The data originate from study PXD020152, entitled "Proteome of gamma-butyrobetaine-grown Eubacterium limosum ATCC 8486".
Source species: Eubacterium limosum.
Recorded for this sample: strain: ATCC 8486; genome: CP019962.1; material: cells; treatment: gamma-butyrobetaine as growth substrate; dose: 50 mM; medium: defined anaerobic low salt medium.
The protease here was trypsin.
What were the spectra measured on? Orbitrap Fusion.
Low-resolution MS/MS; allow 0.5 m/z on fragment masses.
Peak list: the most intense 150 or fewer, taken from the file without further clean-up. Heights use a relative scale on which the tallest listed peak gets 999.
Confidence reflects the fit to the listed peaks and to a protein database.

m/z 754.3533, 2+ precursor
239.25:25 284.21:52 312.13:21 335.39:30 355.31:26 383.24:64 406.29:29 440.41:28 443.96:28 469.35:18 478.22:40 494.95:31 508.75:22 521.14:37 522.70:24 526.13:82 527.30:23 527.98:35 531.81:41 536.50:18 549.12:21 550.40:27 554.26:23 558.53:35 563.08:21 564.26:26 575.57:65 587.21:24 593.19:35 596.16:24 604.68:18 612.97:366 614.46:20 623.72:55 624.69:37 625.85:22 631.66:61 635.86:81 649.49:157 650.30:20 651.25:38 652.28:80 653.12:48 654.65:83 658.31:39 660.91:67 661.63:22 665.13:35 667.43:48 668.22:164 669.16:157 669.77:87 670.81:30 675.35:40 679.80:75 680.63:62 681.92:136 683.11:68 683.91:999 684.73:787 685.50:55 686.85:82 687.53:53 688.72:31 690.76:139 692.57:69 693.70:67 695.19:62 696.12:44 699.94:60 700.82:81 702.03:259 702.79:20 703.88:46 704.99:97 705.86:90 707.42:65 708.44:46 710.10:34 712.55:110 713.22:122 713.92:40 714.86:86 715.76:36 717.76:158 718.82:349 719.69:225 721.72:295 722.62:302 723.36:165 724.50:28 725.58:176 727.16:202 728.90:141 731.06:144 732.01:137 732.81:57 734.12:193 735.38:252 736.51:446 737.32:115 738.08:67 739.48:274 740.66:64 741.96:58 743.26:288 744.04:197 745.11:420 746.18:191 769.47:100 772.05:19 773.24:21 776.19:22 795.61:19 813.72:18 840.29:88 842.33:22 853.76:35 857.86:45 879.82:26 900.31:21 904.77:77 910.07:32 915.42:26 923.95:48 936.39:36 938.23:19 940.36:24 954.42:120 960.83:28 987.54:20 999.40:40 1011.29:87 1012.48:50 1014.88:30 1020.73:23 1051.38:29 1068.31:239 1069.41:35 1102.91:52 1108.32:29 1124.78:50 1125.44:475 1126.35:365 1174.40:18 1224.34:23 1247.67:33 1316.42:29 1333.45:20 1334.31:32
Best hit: VAIVGGGNTAM[Oxidation]DAC[Carbamidomethyl]R, 99%
Modified residues: oxidation on M11 and carbamidomethylation on C14
Molecular formula: C59H102N20O22S2
Share of listed intensity explained: 23%
Backbone bonds with an ion: 11 of 14
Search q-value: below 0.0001
Observed mass: 1506.692 Da
Stretches of unproven order: A2-I3, N8-T9, A13-C14
Identified fragments:
284.21 b3+
355.31 a4+
383.24 b4+
406.29 y3+
440.41 b5+
521.14 y4+
612.97 y12++
668.22 y5+
704.99 y14++
739.48 y6+
740.66 y6+ isotope
745.11 precursor-H2O++
769.47 b9+
840.29 y7+ or b10+
936.39 y8-H2O+
954.42 y8+
987.54 b11+
1011.29 y9+
1012.48 y9+ isotope
1051.38 y10-NH3+
1068.31 y10+
1069.41 y10+ isotope
1125.44 y11+
1126.35 y11+ isotope
1333.45 b14+